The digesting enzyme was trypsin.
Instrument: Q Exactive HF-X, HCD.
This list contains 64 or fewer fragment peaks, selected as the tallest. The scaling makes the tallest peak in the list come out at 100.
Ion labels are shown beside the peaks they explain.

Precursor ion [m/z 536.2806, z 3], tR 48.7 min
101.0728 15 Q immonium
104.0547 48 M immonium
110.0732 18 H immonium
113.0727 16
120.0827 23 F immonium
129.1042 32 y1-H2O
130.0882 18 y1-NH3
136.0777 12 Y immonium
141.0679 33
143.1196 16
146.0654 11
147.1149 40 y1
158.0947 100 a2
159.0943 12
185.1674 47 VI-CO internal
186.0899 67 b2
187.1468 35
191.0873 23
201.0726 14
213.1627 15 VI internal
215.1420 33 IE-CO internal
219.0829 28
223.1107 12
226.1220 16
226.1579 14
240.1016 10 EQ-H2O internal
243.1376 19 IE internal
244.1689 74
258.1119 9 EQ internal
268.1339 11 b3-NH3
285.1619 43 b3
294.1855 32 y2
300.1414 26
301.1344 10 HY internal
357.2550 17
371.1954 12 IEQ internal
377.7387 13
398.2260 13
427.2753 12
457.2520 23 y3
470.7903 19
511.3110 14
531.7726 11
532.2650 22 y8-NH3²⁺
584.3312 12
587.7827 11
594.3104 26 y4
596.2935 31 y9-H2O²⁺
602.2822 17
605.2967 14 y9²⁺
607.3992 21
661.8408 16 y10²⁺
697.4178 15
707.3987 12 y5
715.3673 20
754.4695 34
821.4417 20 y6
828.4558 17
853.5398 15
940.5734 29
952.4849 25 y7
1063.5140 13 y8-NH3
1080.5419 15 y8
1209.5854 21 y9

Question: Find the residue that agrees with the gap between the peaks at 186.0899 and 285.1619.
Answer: The gap is 99.0720, which matches valine (V), residue mass 99.0684.

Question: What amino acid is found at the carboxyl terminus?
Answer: K, lysine.

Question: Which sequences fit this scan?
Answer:
  NAVIEQMNLHYFK: firm
Looks chimeric with: MSVFHILPK/2 at m/z 536.31, with 219.0829 is b2, 244.1689 is y2, 357.2550 is y3, 602.2822 is b5, 607.3992 is y5, 715.3673 is b6, 754.4695 is y6, 828.4558 is b7, 853.5398 is y7, 940.5734 is y8